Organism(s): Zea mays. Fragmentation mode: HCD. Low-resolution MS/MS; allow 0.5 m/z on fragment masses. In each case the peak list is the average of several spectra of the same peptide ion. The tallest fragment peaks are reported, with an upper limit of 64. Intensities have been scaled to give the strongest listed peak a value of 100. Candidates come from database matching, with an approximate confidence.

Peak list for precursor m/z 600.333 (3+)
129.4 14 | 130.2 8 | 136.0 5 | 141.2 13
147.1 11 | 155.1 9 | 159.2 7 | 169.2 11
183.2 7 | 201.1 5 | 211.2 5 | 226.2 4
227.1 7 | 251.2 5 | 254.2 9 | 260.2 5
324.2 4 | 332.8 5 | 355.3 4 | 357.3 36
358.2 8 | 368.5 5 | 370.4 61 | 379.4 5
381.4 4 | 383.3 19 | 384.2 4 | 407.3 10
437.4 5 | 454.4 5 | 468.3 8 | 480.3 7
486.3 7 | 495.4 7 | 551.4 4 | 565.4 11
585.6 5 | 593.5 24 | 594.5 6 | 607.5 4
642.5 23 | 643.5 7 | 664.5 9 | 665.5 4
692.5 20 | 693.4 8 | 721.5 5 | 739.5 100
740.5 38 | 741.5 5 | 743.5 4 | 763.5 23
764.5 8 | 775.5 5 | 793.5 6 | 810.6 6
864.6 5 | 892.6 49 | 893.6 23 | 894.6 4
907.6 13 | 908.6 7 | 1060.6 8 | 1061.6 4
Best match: GVLHWVAEPAPGVEPLK
Estimated probability: 99%
Chemical formula: C85H131N21O22
Calculated mass: 1797.9778 Da
Bonds covered: 13 of 16
Order not shown by the fragments: G1-H4
Ions assigned:
129.4 14 = n/a | 130.2 8 = n/a | 136.0 5 = n/a | 141.2 13 = n/a
147.1 11 = y1 | 155.1 9 = n/a | 159.2 7 = Imm-W | 169.2 11 = n/a
183.2 7 = n/a | 201.1 5 = n/a | 211.2 5 = n/a | 226.2 4 = n/a
227.1 7 = n/a | 251.2 5 = n/a | 254.2 9 = n/a | 260.2 5 = y2
324.2 4 = n/a | 332.8 5 = n/a | 355.3 4 = n/a | 357.3 36 = y3
358.2 8 = y3 isotope | 368.5 5 = n/a | 370.4 61 = y7^2 | 379.4 5 = n/a
381.4 4 = n/a | 383.3 19 = n/a | 384.2 4 = n/a | 407.3 10 = b4
437.4 5 = n/a | 454.4 5 = y9^2 | 468.3 8 = y4-18 | 480.3 7 = n/a
486.3 7 = y4 | 495.4 7 = b9^2 | 551.4 4 = n/a | 565.4 11 = a5
585.6 5 = y5 | 593.5 24 = b5 | 594.5 6 = b5 isotope | 607.5 4 = n/a
642.5 23 = y6 | 643.5 7 = y6 isotope | 664.5 9 = a6 | 665.5 4 = n/a
692.5 20 = b6 | 693.4 8 = b6 isotope | 721.5 5 = y7-18 | 739.5 100 = y7
740.5 38 = y7 isotope | 741.5 5 = n/a | 743.5 4 = n/a | 763.5 23 = b7
764.5 8 = b7 isotope | 775.5 5 = n/a | 793.5 6 = y8-17 | 810.6 6 = y8
864.6 5 = n/a | 892.6 49 = b8 | 893.6 23 = b8 isotope | 894.6 4 = n/a
907.6 13 = y9 | 908.6 7 = y9 isotope | 1060.6 8 = b10 | 1061.6 4 = b10 isotope